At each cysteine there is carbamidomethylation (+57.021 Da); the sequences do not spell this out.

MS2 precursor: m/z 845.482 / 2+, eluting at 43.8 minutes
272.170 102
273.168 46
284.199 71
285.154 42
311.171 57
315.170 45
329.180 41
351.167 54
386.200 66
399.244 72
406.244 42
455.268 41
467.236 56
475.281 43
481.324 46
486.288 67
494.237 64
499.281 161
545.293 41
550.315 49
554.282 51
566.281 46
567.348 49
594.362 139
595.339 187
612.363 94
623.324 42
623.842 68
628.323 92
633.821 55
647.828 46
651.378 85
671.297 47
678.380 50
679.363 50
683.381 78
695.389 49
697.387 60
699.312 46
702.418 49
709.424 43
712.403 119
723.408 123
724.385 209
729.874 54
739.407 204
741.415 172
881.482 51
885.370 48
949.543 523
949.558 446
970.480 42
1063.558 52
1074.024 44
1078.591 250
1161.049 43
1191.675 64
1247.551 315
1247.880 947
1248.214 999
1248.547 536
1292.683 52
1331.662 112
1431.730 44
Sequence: GLLNTLEPLGPEALPR
Probability correct: 90%
Elemental formula: C76H128N20O23; Matched intensity: 30%; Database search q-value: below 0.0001; Residues whose order the peaks leave open: G1-L3, N4-T5, P8-L9, G10-L14, P15-R16
Annotated peaks: 949.54 is y_9, 1078.59 is y_10, 724.39 is b_7-NH3, 739.41 is y_7, 595.34 is b_6-NH3, 741.42 is b_7, 499.28 is b_5, 594.36 is b_6-H2O, 723.41 is b_7-H2O, 272.17 is y_2, 612.36 is b_6, 284.20 is b_3, 1191.68 is y_11, 311.17 is int LNT-H2O, 475.28 is y_9²⁺, 329.18 is int LNT

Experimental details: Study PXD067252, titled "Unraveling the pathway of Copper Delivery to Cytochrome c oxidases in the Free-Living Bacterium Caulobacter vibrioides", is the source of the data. In terms of species, the sample is from Caulobacter vibrioides NA1000. The sample: strain: NA1000; material: whole cells. Proteolysis was carried out with trypsin. Instrument of acquisition: timsTOF Pro.